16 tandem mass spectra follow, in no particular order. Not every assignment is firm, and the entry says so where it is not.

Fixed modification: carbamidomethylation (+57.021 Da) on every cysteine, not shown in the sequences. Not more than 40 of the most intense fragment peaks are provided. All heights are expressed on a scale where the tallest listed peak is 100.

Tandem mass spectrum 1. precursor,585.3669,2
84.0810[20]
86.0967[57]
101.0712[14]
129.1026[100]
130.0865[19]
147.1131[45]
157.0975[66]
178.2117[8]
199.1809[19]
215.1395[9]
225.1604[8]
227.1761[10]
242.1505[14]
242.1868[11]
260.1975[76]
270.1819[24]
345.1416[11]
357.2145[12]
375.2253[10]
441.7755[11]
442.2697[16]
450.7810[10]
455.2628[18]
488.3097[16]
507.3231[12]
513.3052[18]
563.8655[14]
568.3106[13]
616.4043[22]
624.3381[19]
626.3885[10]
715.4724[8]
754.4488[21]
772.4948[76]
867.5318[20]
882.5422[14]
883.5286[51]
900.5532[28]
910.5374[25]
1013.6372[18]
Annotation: {"y_1": 147.1131, "y_2": 260.1975, "y_3": 375.2253, "y_4": 488.3097, "y_5": 616.4043, "y_6": 715.4724, "y_7": 772.4948, "y_8": 900.5532, "y_8^2": 450.7810, "y_9": 1013.6372, "y_9^2": 507.3231, "y_1-H2O": 129.1026, "y_1-NH3": 130.0865, "y_2-H2O": 242.1868, "y_3-H2O": 357.2145, "y_8-H2O": 882.5422, "y_8-NH3": 883.5286, "y_8-H2O^2": 441.7755, "y_8-NH3^2": 442.2697, "int(GV)": 157.0975, "int(LQ)": 242.1505, "Imm-K-NH3": 84.0810, "Imm-L/I": 86.0967, "Imm-Q": 101.0712}
Best candidate: (+42.01)-LLQGVKLDLK at M+1 (confidence 0.90)

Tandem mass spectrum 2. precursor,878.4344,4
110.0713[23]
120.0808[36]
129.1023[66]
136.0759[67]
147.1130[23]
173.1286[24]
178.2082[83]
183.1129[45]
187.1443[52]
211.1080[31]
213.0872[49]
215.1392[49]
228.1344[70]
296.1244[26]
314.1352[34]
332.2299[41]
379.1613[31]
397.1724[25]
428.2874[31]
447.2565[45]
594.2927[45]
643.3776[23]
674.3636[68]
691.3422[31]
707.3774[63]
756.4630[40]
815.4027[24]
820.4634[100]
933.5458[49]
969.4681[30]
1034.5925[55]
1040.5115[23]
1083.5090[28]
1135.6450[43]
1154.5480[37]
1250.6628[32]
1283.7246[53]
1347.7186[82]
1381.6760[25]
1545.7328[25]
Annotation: none made
Best candidate: unidentified

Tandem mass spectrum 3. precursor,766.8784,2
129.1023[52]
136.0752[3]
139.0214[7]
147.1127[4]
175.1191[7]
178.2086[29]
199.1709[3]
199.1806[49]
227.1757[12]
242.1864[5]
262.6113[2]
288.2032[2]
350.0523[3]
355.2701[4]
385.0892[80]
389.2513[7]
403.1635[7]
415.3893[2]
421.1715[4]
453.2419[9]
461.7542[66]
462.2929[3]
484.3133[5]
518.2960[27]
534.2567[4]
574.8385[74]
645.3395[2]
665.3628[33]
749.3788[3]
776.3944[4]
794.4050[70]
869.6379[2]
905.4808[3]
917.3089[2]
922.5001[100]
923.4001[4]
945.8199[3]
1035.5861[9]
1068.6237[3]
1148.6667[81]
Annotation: none made
Best candidate: no peptide assigned

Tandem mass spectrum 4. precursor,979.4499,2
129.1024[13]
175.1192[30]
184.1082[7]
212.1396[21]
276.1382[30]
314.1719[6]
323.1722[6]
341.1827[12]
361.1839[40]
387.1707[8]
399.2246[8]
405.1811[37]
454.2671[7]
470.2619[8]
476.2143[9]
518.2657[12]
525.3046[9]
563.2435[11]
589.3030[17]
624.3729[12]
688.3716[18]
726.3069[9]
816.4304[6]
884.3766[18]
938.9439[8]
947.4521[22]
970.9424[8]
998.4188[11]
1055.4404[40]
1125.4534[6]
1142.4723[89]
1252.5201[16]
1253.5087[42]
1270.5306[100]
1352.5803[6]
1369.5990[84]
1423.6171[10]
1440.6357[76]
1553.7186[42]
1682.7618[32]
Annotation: {"y_1": 175.1192, "y_3": 361.1839, "y_4": 476.2143, "y_5": 563.2435, "y_6": 726.3069, "y_8": 884.3766, "y_9": 998.4188, "y_10": 1055.4404, "y_11": 1142.4723, "y_12": 1270.5306, "y_13": 1369.5990, "y_14": 1440.6357, "y_15": 1553.7186, "y_16": 1682.7618, "b_2": 276.1382, "b_3": 405.1811, "b_4": 518.2657, "b_5": 589.3030, "b_6": 688.3716, "b_7": 816.4304, "y_11-NH3": 1125.4534, "y_12-H2O": 1252.5201, "y_12-NH3": 1253.5087, "y_13-NH3": 1352.5803, "y_14-NH3": 1423.6171, "b_2-CH4SO": 212.1396, "b_3-CH4SO": 341.1827, "b_3-H2O": 387.1707, "b_4-CH4SO": 454.2671, "b_5-CH4SO": 525.3046, "b_6-CH4SO": 624.3729, "precursor-CH4SO^2": 947.4521, "precursor-NH3^2": 970.9424, "int(ELA)": 314.1719}
Best candidate: M(+15.99)KELAVQSGNGTYSDADR (confidence 0.99)

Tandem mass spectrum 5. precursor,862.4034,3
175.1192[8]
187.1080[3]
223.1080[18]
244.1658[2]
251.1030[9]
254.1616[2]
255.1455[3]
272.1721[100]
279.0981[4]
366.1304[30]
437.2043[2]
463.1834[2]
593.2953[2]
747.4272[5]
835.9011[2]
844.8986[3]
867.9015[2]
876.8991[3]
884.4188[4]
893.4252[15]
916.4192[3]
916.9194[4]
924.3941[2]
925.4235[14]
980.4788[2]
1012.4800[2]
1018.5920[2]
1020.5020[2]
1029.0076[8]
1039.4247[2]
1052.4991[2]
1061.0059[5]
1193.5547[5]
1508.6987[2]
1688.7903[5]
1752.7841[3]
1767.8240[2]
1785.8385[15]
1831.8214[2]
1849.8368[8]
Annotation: none made
Best candidate: unassigned

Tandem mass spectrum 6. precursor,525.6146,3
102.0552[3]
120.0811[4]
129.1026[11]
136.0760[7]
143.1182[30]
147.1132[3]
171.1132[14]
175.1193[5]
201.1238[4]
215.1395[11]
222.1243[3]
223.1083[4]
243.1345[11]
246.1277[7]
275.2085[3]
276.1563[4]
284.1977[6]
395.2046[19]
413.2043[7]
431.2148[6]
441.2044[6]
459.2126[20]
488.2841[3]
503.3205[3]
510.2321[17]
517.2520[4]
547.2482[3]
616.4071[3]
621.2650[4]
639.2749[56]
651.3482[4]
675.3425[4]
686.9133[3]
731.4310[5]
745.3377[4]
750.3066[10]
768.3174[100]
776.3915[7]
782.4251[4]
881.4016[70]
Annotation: none made
Best candidate: no peptide assigned

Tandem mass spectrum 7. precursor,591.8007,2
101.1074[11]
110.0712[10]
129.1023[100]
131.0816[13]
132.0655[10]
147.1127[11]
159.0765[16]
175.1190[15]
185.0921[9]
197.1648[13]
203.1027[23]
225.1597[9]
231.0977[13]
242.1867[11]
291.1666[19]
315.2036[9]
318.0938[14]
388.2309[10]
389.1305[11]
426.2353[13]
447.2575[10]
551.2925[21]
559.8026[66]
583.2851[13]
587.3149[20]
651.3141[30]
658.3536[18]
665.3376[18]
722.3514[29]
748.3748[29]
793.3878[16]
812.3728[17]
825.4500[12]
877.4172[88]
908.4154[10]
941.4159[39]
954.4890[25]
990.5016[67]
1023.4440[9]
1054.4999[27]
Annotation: {"y_1": 175.1190, "y_3": 388.2309, "y_4": 551.2925, "y_5": 665.3376, "y_6": 812.3728, "y_7": 941.4159, "y_8": 1054.4999, "b_2": 242.1867, "y_6-CH4SO": 748.3748, "y_8-CH4SO": 990.5016, "b_2-NH3": 225.1597, "b_7-NH3": 877.4172, "a_1": 101.1074, "precursor-CH4SO^2": 559.8026, "precursor-NH3^2": 583.2851}
Best candidate: KLEM(+15.99)NYVNR (confidence 0.99)

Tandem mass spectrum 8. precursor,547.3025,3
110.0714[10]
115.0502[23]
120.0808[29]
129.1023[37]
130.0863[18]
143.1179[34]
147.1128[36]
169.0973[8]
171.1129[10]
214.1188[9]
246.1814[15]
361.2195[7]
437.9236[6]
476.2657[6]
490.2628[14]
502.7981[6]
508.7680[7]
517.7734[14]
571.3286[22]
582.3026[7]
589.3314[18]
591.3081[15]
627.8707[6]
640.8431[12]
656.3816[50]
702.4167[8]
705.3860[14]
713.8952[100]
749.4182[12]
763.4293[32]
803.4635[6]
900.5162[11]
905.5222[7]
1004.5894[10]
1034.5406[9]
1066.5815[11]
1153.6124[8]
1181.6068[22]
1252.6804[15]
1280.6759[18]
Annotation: {"y_1": 147.1128, "y_2": 246.1814, "y_7": 749.4182, "y_8": 905.5222, "y_9": 1004.5894, "y_9^2": 502.7981, "y_10^2": 571.3286, "y_11^2": 627.8707, "y_12^2": 656.3816, "y_12^3": 437.9236, "y_13^2": 713.8952, "y_13^3": 476.2657, "y_14^2": 763.4293, "y_1-H2O": 129.1023, "y_1-NH3": 130.0863, "y_13-NH3^2": 705.3860, "int(GL-CO)": 143.1179, "int(PA)": 169.0973, "int(GL)": 171.1129, "Imm-H": 110.0714, "Imm-F": 120.0808}
Best candidate: (+42.01)-AVN(+0.98)GLHVRPASTFVK at M+1 (confidence 0.99)

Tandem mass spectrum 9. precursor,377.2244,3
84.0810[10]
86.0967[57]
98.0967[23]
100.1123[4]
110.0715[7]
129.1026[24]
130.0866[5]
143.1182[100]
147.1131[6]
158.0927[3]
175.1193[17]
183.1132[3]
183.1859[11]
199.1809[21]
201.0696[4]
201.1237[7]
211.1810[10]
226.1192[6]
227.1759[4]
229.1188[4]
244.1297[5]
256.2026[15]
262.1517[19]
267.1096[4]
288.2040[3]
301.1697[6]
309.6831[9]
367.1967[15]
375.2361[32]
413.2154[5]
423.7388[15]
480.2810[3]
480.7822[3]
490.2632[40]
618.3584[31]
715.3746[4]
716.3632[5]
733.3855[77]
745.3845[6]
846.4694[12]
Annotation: {"y_1": 147.1131, "y_6": 733.3855, "y_6^2": 367.1967, "y_7": 846.4694, "y_7^2": 423.7388, "y_8^2": 480.2810, "y_1-H2O": 129.1026, "y_1-NH3": 130.0866, "y_2-H2O": 244.1297, "y_6-NH3": 716.3632, "a_1": 143.1182, "a_2": 256.2026, "int(LL-CO)": 199.1809, "int(LL)": 227.1759, "Imm-K-NH3": 84.0810, "Imm-L/I": 86.0967, "y_8^2 M+1": 480.7822}
Best candidate: (+42.01)-KLLPFINN(+0.98)K (confidence 0.80); (+42.01)-KLLPFIN(+0.98)NK (confidence 0.15)

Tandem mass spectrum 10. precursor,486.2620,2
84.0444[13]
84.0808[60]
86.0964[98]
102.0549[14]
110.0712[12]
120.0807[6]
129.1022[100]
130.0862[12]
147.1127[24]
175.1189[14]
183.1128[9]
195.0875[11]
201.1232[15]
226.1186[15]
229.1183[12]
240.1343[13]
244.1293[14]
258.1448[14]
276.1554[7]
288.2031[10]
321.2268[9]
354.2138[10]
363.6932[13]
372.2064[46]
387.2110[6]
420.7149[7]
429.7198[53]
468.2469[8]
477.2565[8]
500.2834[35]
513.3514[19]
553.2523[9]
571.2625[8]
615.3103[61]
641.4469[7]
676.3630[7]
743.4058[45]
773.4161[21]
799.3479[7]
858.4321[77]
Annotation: {"y_1": 175.1189, "y_4": 500.2834, "y_5": 615.3103, "b_2": 244.1293, "b_2-H2O": 226.1186, "b_5-H2O^2": 276.1554, "precursor-H2O^2": 477.2565, "Imm-K-NH3": 84.0808, "Imm-L/I": 86.0964}
Best candidate: KN(+0.98)IDPIN(+0.98)R (confidence 0.99)

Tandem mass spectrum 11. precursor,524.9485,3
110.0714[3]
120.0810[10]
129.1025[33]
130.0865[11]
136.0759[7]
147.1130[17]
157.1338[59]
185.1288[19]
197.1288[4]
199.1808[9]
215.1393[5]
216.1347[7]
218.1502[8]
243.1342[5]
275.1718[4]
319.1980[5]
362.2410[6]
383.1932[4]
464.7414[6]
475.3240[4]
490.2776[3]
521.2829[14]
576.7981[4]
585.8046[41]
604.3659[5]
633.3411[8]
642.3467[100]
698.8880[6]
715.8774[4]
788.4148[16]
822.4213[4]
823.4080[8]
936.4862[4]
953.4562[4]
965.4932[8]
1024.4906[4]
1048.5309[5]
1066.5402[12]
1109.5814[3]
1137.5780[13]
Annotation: none made
Best candidate: no reliable match

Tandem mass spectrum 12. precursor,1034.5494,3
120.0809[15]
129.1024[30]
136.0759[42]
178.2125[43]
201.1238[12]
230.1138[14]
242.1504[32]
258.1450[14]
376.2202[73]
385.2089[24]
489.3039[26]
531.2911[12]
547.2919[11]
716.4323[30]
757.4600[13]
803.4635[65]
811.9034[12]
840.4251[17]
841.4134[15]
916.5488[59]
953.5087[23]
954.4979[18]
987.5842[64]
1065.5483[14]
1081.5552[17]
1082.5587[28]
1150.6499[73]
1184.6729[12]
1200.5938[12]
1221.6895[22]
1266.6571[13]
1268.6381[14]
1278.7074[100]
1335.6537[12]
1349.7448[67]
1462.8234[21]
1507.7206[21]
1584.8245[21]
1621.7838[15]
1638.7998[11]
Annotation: none made
Best candidate: unassigned

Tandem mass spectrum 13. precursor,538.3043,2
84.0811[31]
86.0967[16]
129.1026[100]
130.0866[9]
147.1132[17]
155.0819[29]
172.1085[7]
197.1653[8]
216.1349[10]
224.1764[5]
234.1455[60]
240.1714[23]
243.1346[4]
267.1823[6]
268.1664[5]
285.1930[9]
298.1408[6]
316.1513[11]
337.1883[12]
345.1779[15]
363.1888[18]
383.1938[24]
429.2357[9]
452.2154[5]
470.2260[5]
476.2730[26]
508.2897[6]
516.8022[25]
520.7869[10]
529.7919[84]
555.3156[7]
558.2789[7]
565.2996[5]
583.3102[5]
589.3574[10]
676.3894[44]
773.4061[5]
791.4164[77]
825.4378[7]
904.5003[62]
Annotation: none made
Best candidate: no peptide assigned

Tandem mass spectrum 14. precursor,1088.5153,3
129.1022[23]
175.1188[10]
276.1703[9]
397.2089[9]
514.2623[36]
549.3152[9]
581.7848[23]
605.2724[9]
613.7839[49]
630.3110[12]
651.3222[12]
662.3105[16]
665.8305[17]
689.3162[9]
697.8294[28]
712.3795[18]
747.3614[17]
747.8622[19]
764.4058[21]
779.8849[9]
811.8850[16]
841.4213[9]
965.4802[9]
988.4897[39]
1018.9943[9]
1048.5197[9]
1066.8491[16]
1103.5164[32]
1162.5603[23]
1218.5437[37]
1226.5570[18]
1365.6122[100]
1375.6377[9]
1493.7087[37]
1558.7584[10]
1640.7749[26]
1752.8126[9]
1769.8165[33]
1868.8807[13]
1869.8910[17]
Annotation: {"y_1": 175.1188, "y_4": 549.3152, "y_5": 712.3795, "y_6": 841.4213, "y_7": 988.4897, "y_8": 1103.5164, "y_9": 1218.5437, "y_10": 1365.6122, "y_12": 1640.7749, "y_14": 1868.8807, "y_16^2": 1018.9943, "b_4": 514.2623, "b_5": 651.3222, "b_6": 764.4058, "b_8": 965.4802, "b_10": 1226.5570, "b_10^2": 613.7839, "b_11^2": 662.3105, "b_12^2": 697.8294, "b_13": 1493.7087, "b_13^2": 747.3614, "b_14^2": 811.8850, "b_15": 1769.8165, "b_9-CH4SO": 1048.5197, "b_10-CH4SO": 1162.5603, "b_10-NH3^2": 605.2724, "b_12-NH3^2": 689.3162, "b_14-CH4SO": 1558.7584, "b_15-NH3": 1752.8126, "precursor-CH4SO^3": 1066.8491, "int(FK)": 276.1703, "int(PAVE)": 397.2089, "b_13^2 M+1": 747.8622, "y_14 M+1": 1869.8910}
Best candidate: RLEDHLSNM(+15.99)NPAVEFKFDDFEYNFIR at M+1 (confidence 0.99)

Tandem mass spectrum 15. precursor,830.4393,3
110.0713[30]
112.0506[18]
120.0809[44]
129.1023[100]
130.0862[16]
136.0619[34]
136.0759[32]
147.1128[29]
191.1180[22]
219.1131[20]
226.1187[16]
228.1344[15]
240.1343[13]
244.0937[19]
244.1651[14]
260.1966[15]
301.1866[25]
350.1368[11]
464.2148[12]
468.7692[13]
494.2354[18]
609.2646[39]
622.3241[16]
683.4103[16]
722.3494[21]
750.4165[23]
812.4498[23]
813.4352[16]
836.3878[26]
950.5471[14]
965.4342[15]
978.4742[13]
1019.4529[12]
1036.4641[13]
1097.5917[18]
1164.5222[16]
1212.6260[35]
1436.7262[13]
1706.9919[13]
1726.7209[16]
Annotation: none made
Best candidate: unidentified

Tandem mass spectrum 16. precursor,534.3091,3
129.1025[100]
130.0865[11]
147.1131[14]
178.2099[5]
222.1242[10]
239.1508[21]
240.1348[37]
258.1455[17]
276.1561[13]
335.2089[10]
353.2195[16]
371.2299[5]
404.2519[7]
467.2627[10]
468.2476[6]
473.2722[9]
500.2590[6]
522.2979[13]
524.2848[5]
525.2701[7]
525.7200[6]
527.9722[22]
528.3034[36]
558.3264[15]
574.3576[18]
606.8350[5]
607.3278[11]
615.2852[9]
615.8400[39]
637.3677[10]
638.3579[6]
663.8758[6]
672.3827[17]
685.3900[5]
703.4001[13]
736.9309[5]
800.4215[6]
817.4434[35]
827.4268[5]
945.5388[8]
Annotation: {"y_1": 147.1131, "y_2": 276.1561, "y_5": 703.4001, "y_6": 817.4434, "y_8^2": 522.2979, "b_3": 371.2299, "b_4": 500.2590, "y_1-H2O": 129.1025, "y_1-NH3": 130.0865, "y_2-H2O": 258.1455, "y_5-H2O": 685.3900, "y_6-NH3": 800.4215, "y_10-NH3^2": 606.8350, "b_3-H2O": 353.2195, "precursor-H2O^3": 527.9722, "precursor-NH3^3": 528.3034, "y_10-NH3^2 M+1": 607.3278}
Best candidate: IKEEGIINKWIEK at M+1 (confidence 0.90)

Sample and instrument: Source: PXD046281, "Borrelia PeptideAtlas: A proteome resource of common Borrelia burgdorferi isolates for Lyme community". Biological source: Borreliella burgdorferi. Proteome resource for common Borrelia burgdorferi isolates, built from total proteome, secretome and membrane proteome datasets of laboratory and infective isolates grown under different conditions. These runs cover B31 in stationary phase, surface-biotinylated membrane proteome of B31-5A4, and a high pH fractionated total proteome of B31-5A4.